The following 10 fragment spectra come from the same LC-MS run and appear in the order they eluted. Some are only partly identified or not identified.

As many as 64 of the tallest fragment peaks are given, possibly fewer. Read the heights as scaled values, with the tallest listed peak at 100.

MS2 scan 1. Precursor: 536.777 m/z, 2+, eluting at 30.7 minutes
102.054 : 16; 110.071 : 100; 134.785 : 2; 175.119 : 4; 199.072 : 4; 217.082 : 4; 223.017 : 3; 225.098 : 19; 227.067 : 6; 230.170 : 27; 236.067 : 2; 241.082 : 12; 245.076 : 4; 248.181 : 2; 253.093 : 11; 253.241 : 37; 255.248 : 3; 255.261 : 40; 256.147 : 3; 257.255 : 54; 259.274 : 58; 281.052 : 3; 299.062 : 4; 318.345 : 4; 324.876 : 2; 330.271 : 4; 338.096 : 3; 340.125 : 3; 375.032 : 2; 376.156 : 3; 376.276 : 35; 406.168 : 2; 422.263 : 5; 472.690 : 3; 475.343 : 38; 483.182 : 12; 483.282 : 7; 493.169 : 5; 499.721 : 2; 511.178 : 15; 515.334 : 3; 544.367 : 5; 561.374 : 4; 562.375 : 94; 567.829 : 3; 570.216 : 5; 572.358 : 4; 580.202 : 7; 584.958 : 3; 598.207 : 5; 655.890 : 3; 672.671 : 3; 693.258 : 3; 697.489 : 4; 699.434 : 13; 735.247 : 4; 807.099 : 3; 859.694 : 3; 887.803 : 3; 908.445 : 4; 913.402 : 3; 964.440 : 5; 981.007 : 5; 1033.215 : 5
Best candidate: (ac)-SEDHSVK(tmt) (confidence 60%)
Interpreted peaks: 110.071 imm. H; 562.375 y3; 475.343 y2; 376.276 y1; 230.170 tag ion; 225.098 internal HS; 102.054 a1; 511.178 b4; 699.434 y4; 483.182 a4; 241.082 b2-H2O; 253.093 internal DH; 580.202 b5-H2O; 227.067 internal ED-H2O; 570.216 a5; 598.207 b5; 493.169 b4-H2O; 544.367 y3-H2O; 217.082 internal ED-CO; 245.076 internal ED; 340.125 internal DHS

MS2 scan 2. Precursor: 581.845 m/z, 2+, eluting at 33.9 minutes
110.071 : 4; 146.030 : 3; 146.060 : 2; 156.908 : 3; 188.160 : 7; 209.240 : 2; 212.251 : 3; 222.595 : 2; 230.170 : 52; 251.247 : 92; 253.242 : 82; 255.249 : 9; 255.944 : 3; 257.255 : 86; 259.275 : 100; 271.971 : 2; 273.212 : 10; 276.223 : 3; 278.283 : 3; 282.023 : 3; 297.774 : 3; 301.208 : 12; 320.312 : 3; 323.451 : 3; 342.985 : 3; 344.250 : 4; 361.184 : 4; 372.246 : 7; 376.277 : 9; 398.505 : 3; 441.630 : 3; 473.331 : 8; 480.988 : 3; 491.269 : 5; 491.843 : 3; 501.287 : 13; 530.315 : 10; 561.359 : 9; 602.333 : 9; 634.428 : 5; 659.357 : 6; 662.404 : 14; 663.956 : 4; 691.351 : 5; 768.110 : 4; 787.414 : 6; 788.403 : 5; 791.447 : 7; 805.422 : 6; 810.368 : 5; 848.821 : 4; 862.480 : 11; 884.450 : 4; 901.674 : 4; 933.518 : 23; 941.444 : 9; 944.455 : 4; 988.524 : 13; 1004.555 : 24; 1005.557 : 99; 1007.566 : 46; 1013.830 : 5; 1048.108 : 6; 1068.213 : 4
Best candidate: no peptide assigned

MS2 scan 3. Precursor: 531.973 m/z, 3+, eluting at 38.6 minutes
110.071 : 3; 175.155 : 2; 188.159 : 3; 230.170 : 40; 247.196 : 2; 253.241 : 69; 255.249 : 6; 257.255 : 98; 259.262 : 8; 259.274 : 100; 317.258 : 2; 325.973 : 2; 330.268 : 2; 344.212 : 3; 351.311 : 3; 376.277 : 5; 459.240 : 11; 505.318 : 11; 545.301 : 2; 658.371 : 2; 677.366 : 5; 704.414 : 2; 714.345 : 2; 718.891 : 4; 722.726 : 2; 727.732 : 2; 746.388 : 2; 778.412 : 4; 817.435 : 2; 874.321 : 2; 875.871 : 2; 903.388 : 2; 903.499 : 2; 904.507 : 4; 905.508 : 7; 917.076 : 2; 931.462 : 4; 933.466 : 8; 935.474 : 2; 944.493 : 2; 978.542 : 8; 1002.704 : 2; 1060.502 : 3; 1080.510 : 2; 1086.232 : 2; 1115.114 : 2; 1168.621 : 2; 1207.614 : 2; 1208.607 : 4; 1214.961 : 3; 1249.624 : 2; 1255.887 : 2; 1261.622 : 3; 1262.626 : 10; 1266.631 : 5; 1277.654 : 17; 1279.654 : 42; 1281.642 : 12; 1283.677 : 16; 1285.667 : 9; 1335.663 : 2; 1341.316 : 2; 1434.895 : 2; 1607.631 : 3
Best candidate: (tmt)-NDK(tmt)TGDEK(tmt) (confidence 90%)
Interpreted peaks: 230.170 tag ion; 459.240 b2; 505.318 y2; 376.277 y1; 677.366 y4; 778.412 y5; 344.212 b1; 545.301 b6^2

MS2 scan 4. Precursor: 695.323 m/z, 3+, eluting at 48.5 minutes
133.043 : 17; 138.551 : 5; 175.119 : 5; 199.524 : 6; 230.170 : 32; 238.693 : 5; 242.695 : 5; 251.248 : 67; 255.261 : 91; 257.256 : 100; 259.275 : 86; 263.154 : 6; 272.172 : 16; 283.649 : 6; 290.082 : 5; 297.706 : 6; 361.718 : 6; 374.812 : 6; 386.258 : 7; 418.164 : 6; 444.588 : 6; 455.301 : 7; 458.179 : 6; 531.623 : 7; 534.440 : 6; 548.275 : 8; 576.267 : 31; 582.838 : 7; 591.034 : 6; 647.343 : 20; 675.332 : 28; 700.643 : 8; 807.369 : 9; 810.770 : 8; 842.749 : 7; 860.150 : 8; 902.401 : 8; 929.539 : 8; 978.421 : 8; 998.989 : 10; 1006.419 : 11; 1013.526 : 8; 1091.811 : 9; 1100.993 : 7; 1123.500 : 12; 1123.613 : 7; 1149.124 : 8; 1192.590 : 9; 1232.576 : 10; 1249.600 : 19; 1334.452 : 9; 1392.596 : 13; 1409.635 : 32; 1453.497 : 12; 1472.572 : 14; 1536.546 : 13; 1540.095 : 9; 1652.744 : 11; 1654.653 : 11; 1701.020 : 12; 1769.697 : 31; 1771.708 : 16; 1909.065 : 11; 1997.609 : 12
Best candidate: no peptide assigned

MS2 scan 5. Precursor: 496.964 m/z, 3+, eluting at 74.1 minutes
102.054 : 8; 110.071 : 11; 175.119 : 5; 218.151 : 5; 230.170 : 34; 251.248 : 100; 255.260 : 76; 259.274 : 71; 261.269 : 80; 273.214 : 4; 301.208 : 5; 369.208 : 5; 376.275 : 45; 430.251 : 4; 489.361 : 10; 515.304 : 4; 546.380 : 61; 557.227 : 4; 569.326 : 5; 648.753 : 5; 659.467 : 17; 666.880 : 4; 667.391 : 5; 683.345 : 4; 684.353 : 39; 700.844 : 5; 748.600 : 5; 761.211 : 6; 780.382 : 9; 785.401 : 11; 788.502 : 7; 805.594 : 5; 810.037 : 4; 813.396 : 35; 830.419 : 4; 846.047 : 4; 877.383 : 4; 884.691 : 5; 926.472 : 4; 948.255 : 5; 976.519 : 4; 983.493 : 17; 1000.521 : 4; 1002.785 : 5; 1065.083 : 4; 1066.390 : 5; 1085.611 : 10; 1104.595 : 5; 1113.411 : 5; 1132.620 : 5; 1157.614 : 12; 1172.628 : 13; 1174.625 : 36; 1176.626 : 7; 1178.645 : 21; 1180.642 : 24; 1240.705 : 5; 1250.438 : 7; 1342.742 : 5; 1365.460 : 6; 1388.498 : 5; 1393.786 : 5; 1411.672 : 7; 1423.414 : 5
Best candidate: (tmt)-AERDELGIK(tmt) (confidence 98%)
Interpreted peaks: 546.380 y3; 376.275 y1; 684.353 b4-NH3; 813.396 b5-NH3; 230.170 tag ion; 983.493 b7-NH3; 659.467 y4; 489.361 y2; 102.054 imm. E; 788.502 y5; 569.326 b3-NH3; 301.208 b1; 926.472 b6-NH3; 273.214 a1; 1000.521 b7; 830.419 b5; 430.251 b2

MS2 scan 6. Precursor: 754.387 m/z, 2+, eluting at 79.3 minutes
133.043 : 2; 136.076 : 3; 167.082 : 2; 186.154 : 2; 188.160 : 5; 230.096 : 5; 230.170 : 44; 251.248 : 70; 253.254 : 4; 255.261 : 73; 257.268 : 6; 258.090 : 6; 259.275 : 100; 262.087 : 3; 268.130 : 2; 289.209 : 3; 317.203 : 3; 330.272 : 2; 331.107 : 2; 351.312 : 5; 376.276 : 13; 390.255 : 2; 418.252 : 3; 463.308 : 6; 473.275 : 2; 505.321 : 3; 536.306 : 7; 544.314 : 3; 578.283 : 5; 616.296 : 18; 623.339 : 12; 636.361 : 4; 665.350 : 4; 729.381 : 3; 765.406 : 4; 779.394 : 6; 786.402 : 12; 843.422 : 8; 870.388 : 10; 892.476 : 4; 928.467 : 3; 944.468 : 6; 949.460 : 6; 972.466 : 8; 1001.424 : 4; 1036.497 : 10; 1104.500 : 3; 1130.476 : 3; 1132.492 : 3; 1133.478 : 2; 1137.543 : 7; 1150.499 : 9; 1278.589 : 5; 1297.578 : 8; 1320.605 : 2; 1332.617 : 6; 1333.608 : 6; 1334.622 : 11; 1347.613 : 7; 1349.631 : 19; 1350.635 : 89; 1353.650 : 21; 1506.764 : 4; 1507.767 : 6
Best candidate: no peptide assigned

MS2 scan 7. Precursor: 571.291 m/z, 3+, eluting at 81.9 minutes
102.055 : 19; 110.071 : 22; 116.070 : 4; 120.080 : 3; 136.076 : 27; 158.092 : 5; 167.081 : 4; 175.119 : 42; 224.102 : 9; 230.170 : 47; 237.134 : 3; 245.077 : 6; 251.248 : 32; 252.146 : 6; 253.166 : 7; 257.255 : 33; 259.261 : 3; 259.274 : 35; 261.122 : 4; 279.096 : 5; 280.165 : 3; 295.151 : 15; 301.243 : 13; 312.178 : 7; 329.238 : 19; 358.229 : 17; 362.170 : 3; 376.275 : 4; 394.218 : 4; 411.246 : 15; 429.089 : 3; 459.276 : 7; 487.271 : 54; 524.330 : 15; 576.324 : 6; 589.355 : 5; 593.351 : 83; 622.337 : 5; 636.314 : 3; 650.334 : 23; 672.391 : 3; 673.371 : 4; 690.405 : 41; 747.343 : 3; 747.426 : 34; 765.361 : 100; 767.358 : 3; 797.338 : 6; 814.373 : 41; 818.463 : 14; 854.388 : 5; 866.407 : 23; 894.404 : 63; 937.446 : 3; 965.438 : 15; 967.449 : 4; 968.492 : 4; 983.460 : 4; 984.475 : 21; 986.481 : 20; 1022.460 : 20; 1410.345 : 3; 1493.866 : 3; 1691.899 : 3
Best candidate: unassigned

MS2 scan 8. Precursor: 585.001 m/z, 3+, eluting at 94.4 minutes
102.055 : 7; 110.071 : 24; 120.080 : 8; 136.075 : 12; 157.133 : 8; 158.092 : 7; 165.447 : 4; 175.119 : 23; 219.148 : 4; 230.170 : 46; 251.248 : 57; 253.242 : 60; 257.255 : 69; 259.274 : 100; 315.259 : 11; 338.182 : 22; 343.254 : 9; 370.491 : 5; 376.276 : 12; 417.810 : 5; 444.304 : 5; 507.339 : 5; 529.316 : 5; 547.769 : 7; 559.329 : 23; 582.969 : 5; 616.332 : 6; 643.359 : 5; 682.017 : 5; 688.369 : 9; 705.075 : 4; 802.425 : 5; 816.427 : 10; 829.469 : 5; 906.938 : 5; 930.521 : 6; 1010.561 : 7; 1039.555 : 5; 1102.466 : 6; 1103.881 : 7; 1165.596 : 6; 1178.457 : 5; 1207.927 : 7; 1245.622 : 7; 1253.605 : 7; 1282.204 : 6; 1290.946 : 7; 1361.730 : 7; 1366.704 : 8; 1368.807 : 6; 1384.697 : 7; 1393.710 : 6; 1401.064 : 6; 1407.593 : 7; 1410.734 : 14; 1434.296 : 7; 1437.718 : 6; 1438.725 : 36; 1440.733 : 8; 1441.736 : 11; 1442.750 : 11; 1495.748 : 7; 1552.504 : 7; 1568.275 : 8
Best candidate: (tmt)-ITDEQLK(tmt)EYR (confidence 95%)
Interpreted peaks: 230.170 tag ion; 175.119 y1; 559.329 b3; 338.182 y2; 1410.734 y9; 136.075 imm. Y; 315.259 a1; 816.427 b5; 343.254 b1; 688.369 b4; 158.092 y1-NH3; 102.055 imm. E; 1393.710 y9-NH3; 444.304 b2

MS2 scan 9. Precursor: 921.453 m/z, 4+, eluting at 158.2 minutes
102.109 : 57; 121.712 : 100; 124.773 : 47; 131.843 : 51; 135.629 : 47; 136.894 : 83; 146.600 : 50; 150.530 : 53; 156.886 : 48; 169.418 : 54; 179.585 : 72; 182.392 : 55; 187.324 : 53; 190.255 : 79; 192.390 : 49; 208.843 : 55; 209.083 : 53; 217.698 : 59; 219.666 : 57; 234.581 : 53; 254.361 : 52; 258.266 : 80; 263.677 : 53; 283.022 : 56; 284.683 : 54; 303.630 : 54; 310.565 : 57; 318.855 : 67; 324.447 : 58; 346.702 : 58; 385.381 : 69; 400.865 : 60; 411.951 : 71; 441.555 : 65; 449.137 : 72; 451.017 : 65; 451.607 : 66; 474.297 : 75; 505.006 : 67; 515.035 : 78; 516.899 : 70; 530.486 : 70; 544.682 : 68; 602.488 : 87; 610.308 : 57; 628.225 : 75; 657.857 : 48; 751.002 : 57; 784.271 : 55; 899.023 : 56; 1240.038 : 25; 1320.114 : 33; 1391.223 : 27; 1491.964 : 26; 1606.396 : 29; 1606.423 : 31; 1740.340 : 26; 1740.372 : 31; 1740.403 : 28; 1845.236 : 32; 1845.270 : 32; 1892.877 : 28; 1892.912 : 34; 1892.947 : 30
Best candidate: none found

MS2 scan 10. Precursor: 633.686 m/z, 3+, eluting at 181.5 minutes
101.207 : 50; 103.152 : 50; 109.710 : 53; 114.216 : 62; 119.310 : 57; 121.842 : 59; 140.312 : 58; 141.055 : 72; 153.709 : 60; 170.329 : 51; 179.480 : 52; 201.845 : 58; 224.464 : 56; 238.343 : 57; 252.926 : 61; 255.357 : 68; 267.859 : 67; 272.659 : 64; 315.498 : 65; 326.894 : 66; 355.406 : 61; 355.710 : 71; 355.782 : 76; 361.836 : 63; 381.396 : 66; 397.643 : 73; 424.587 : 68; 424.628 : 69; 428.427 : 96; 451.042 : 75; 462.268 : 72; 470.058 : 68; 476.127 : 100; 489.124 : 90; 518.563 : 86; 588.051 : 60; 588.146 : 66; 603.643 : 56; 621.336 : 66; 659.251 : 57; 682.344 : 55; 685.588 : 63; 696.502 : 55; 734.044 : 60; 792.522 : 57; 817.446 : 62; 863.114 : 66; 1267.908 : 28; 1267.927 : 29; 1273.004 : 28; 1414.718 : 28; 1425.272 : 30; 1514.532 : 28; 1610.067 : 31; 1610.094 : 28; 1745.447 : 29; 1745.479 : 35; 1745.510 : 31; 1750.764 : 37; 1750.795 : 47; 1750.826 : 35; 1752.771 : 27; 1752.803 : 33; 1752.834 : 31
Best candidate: (tmt)-TGPAGPRGSNGSPGTK(tmt) (confidence 60%)
Interpreted peaks: 462.268 b8^2

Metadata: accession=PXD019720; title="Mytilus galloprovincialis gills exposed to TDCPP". The sample comes from Mytilus galloprovincialis. The protease used was trypsin. Run on LTQ Orbitrap Elite.